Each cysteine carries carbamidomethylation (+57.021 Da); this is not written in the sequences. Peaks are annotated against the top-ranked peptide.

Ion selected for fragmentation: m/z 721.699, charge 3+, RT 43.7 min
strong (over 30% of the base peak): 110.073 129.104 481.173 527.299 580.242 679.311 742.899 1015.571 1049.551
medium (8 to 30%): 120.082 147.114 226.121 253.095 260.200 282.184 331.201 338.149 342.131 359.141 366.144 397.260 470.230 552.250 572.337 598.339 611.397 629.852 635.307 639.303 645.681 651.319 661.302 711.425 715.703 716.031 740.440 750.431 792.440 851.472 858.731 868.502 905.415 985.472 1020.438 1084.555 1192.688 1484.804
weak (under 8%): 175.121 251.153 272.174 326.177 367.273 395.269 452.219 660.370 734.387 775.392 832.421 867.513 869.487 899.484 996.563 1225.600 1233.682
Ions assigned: b6 at 679.311, b5 at 580.242, b4 at 481.173, immonium H at 110.073, y12(2+) at 742.899, y8 at 1015.571, y1-18 at 129.104, precursor-17(3+) at 716.031, y2 at 260.200, y7 at 868.502, immonium F at 120.082, internal PEDK at 470.230, y6 at 740.440, y13(2+) at 792.440, b3 at 366.144, y3 at 397.260, y10(2+) at 629.852, b8 at 905.415, y9(2+) at 572.337, y1 at 147.114, y7-17 at 851.472, y16(3+) at 645.681, y5 at 611.397, b11-18(2+) at 639.303, internal PED at 342.131, b9 at 1020.438, a3 at 338.149, a6 at 651.319, y12 at 1484.804, precursor-18(3+) at 715.703, a5 at 552.250, internal DH at 253.095, b6-18 at 661.302, internal VPE at 326.177, y12-17(2+) at 734.387, y15(2+) at 899.484, internal LH at 251.153
Match: (ac)-ADHDVVPEDKFQETLHLK
Certainty: very strong, 99%
Alternatives: nothing close
Modified residues: acetylation on the N-terminus; Formula: C96H147N25O32; Species: Homo sapiens; Measured neutral mass: 2162.075 Da; Residues the ladder does not order: A1-D2, P7-E8, T14-L15
Probably co-isolated: PLALPSDPQLHQK/2 at m/z 722.41, with b3 at 282.184, b4 at 395.269, y6 at 750.431, y9 at 1049.551, y11 at 1233.682

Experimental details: Origin (species): Homo sapiens. The spectra were recorded with HCD fragmentation.